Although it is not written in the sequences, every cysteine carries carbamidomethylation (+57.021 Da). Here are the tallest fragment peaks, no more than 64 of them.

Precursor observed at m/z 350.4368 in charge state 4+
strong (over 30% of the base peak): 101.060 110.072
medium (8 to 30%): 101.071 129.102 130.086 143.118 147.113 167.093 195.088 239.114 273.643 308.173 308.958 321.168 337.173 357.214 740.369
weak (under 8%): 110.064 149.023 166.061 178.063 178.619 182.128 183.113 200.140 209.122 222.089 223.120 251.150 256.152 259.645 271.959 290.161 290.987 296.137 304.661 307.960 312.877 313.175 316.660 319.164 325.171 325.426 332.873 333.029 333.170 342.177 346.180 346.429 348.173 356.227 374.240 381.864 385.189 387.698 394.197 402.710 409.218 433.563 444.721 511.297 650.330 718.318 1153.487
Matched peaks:
m/z 101.071: immonium Q
m/z 110.072: immonium H
m/z 129.102: y1-H2O
m/z 130.086: y1-NH3
m/z 147.113: y1
m/z 167.093: internal HG-CO
m/z 195.088: internal HG
m/z 209.122: y5+++
m/z 239.114: b2
m/z 251.150: internal LH
m/z 256.152: y4++
m/z 273.643: b5++
m/z 296.137: b3
m/z 304.661: y5-NH3++
m/z 308.173: internal HGL
m/z 313.175: y5++
m/z 346.180: parent-NH3++++
m/z 346.429: parent-NH3++++ isotope
m/z 356.227: y3-H2O
m/z 357.214: y3-NH3
m/z 374.240: y3
m/z 385.189: b10+++
m/z 387.698: b7++
m/z 409.218: b4
m/z 444.721: b8++
m/z 511.297: y4
m/z 740.369: y6
ID: THGLHLN(deam)NHQVK
Match probability: 98%
Modified residues: deamidation on N7
Molecular formula: C60H95N21O18
Monoisotopic mass: 1397.7164 Da
Cleavages seen: 10 of 11
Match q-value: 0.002
Measured neutral mass: 1397.718 Da
Order taken from the database: T1-H2

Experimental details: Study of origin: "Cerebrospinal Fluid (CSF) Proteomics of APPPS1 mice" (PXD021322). Organism(s): Mus musculus. Sample conditions: material: cerebrospinal fluid; time: adult. Protease for the digest: trypsin. Which instrument and fragmentation? Q Exactive and HCD.